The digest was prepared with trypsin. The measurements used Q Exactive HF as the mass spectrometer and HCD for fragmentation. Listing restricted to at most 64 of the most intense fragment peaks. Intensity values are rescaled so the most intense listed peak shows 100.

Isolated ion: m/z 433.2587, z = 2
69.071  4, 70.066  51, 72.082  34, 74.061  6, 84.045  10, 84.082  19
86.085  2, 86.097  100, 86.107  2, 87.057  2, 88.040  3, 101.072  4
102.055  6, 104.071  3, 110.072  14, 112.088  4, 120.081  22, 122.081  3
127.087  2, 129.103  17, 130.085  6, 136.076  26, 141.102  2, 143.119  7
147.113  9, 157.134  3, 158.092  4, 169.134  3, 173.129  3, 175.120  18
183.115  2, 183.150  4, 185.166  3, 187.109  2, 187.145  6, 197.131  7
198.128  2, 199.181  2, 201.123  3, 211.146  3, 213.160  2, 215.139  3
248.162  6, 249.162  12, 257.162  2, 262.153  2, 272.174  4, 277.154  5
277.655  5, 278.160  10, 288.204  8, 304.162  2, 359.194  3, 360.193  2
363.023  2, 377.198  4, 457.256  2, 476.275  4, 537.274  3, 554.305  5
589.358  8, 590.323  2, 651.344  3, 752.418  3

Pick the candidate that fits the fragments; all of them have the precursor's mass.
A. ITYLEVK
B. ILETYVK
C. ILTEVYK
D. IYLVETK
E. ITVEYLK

It is D, IYLVETK.

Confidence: confident
Ion assignments:
V immonium: 72.082
T immonium: 74.061
E-H2O immonium: 84.045
K-NH3 immonium: 84.082
L/I immonium: 86.097
E immonium: 102.055
y1-H2O: 129.103
y1-NH3: 130.085
Y immonium: 136.076
y1: 147.113
internal LV-CO: 185.166
internal LV: 213.160
y2: 248.162
a2: 249.162
b2: 277.154
y3-H2O: 359.194
y3: 377.198
y4: 476.275
y5: 589.358
y6: 752.418